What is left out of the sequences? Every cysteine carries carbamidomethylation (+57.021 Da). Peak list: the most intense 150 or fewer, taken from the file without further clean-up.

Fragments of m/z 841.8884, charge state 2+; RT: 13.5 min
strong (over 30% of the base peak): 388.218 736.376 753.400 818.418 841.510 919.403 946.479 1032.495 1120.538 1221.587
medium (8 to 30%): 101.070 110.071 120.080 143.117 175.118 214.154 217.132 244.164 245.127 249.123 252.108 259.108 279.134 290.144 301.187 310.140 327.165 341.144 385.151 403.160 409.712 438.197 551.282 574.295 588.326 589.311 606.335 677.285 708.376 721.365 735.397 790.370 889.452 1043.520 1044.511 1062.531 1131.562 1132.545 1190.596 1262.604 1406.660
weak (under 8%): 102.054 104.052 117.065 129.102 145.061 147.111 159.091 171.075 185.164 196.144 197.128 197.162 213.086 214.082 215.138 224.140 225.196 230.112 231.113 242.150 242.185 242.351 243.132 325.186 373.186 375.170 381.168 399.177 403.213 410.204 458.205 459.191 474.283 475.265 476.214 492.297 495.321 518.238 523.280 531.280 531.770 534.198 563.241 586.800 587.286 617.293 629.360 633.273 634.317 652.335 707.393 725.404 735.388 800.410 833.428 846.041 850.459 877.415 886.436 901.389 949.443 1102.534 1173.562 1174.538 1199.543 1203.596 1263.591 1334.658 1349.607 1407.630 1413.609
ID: EFGSMVLELNASDDR
Confidence in the match: confident, 99%
Elemental formula: C70H111N19O27S | Theoretical neutral mass: 1681.7618 Da | Observed mass: 1681.762 Da | Order not shown by the fragments: E1-F2, G3-S4, A11-D13
Interpreted peaks:
102.054 → a1
104.052 → M immonium
120.080 → F immonium
175.118 → y1
249.123 → a2
259.108 → b2-H2O
290.144 → y2
375.170 → int GSMV
403.160 → b4-H2O
534.198 → b5-H2O
563.241 → y5
633.273 → b6-H2O
677.285 → y6
790.370 → y7
901.389 → y8-H2O
919.403 → y8
1032.495 → y9
1102.534 → b10-H2O
1120.538 → b10
1131.562 → y10
1173.562 → b11-H2O
1174.538 → b11-NH3
1262.604 → y11
1406.660 → y13

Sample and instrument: The peptides result from digestion with trypsin. What were the spectra measured on? Orbitrap Fusion Lumos.